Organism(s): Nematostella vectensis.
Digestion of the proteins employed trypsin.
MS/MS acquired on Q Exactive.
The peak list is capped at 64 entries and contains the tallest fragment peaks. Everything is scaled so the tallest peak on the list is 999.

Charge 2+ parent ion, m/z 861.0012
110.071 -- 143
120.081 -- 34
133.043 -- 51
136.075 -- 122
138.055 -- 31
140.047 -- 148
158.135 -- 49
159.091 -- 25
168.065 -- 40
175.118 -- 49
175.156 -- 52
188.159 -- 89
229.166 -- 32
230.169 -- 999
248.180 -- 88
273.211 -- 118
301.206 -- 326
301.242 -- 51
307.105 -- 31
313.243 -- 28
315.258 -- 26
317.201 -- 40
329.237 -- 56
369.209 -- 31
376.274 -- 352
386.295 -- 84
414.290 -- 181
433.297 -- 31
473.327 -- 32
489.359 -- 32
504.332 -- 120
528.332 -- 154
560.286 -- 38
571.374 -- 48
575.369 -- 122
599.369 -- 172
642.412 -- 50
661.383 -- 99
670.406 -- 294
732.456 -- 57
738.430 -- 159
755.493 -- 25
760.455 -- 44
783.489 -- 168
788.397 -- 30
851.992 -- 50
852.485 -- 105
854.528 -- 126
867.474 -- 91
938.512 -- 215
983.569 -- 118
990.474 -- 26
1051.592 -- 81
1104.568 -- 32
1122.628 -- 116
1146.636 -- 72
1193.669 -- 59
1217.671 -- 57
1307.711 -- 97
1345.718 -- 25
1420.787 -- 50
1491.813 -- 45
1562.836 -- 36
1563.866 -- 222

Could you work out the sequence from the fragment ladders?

Given a precursor m/z of 861.0012 and a charge of 2+, the neutral mass equals 1719.988 Da.

From a start of water plus a proton (19.018), the y ions read from the C-terminal end:
y1 376.274: +357.256 = K(+229.16)
y2 504.332: +128.058 = Q
y3 575.369: +71.037 = A
y4 738.430: +163.061 = Y
y5 867.474: +129.044 = E
y6 938.512: +71.038 = A
y7 1051.592: +113.080 = L/I
y8 1122.628: +71.036 = A
y9 1193.669: +71.041 = A
y10 1307.711: +114.042 = N
y11 1420.787: +113.076 = L/I
Taking the last y ion from MH+ leaves 300.21 = A with the terminal +229.16

Series: b; read from: N-terminus; start: a proton (1.007):
b1 301.206: +300.199 = A with the terminal +229.16
b2 414.290: +113.084 = L/I
b3 528.332: +114.042 = N
b4 599.369: +71.037 = A
b5 670.406: +71.037 = A
b6 783.489: +113.083 = L/I
b7 854.528: +71.039 = A
b8 983.569: +129.041 = E
b9 1146.636: +163.067 = Y
b10 1217.671: +71.035 = A
b11 1345.718: +128.047 = Q
How far from the last b ion to MH+ minus water? 357.27 = K(+229.16)

The matched sequence, [TMT6plex]-AINAAIAEYAQK[TMT6plex], has a theoretical mass of 1719.993 Da. The mass differences alone cannot distinguish L from I.

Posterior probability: 0.99
Labelled peaks: {"376.27": "y1", "504.33": "y2", "575.37": "y3", "738.43": "y4", "867.47": "y5", "938.51": "y6", "1051.59": "y7", "1122.63": "y8", "1193.67": "y9", "1307.71": "y10", "1420.79": "y11", "301.21": "b1", "414.29": "b2", "528.33": "b3", "599.37": "b4", "670.41": "b5", "783.49": "b6", "854.53": "b7", "983.57": "b8", "1146.64": "b9", "1217.67": "b10", "1345.72": "b11", "273.21": "a1", "386.30": "a2", "571.37": "a4", "642.41": "a5", "755.49": "a6", "851.99": "parent-H2O++", "852.49": "parent-NH3++", "136.08": "immonium Y", "230.17": "intact tag"}